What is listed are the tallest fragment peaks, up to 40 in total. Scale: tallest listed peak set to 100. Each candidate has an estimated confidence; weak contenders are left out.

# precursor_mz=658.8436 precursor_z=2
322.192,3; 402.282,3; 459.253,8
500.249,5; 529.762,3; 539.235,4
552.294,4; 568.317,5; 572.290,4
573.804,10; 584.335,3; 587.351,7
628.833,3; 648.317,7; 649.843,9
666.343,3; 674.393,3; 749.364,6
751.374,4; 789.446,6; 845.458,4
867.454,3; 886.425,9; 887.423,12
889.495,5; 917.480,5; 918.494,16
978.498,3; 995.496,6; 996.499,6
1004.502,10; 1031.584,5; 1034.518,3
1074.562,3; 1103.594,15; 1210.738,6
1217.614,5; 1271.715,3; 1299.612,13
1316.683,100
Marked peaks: y2 at 322.192 | y5 at 648.317 | y6 at 749.364 | y7 at 886.425 | y8^2+ at 500.249 | y10 at 1217.614 | b5 at 568.317 | b9 at 995.496 | p-H2O^2+ at 649.843 | p at 1316.683 | b9 iso1 at 996.499
Top hit: VAFLHTNPDFR
Match confidence: 99%
Modifications: none | Elemental formula: C61H89N17O16 | Monoisotopic mass: 1315.6673 Da | Precursor error: +4.0 ppm | Explained intensity: 48% | Cleavages seen: 6 of 10 | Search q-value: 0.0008 | Precursor neutral mass: 1315.673 Da | Order taken from the database: A2-F3, N7-D9, F10-R11
Likely interfering peptide: TIVSNESADIIR [z=2] - y5 at 587.351 | y6 at 674.393 | y8 at 917.480 | y9 at 1004.502

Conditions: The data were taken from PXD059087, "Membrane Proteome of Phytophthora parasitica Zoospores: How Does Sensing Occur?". The analysed material came from Phytophthora nicotianae. Recorded for this sample: material: zoospore flagella membrane fraction; time: zoospore stage; medium: V8 liquid medium, then 2% water agar for 7 days, zoospores released in water; extract: membrane-enriched (Mem-PER), SDS-PAGE gel band in-gel tryptic digest. Protein digestion was performed with trypsin. The data come from timsTOF Pro.